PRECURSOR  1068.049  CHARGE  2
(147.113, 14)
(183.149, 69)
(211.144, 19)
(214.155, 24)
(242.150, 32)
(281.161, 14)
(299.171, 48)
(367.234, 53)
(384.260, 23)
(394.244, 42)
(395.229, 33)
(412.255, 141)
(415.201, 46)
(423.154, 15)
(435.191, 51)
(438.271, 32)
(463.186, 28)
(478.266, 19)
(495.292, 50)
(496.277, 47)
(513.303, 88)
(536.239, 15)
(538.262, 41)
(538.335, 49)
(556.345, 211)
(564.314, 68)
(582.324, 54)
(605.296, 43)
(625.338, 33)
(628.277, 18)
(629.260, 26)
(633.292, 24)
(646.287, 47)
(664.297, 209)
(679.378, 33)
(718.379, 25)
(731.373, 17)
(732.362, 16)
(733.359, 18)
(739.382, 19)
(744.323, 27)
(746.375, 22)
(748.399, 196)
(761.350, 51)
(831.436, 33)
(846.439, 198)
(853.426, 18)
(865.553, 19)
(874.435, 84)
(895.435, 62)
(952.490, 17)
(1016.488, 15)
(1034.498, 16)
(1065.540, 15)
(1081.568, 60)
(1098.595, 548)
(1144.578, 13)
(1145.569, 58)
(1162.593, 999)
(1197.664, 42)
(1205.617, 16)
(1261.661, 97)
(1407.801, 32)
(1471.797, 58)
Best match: QIGITC[Trioxidation]PIVPGIM[Oxidation]PINNYK
Conf.: high, 85%
Next best: other, very low, 15%
Modified residues: trioxidation on C6 and oxidation on M13
Monoisotopic mass: 2134.0802 Da
Intensity explained: 81%
Measured neutral mass: 2134.083 Da
Order taken from the database: Q1-I2, G11-I12, P14-I15, N16-Y18
Assigned peaks: y1 = 147.113 | int(PI-CO) = 183.149 | int(PI) = 211.144 | a2 = 214.155 | b2 = 242.150 | b3-H2O = 281.161 | b3 = 299.171 | int(IVPG) = 367.234 | a4 = 384.260 | b4-H2O = 394.244 | b4-NH3 = 395.229 | b4 = 412.255 | int(PGIM[Oxidation]) = 415.201 | int(GITC[Trioxidation]) = 423.154 | int(ITC[Trioxidation]P) = 463.186 | b5-H2O = 495.292 | b5-NH3 = 496.277 | b5 = 513.303 | y4 = 538.262 | int(PGIM[Oxidation]PI) = 625.338 | b6-H2O = 646.287 | b6 = 664.297 | y6-NH3 = 731.373 | a7 = 733.359 | b7-NH3 = 744.323 | y6 = 748.399 | b7 = 761.350 | y7-CH4SO = 831.436 | a8 = 846.439 | y15-H2O²⁺ = 853.426 | b8 = 874.435 | y7 = 895.435 | y9 = 1065.540 | y10-CH4SO = 1098.595 | y10-NH3 = 1145.569 | y10 = 1162.593 | y11-CH4SO = 1197.664 | y11 = 1261.661 | y13-CH4SO = 1407.801 | y13 = 1471.797

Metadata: The biological material was derived from Nicotiana benthamiana. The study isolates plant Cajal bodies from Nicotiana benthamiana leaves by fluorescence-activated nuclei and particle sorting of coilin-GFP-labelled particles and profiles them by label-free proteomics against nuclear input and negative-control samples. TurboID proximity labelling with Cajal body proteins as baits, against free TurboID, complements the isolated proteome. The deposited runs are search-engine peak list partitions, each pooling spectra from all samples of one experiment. Conditions of this sample: material: leaf; extract: streptavidin-enriched biotinylated proteins; treatment: biotin labelling; method: Q Exactive HF, top7; pooled peak list. Proteins were proteolysed with trypsin. Peaks come from MaxQuant's processed lists, in which most multiply charged fragments are given as 1+.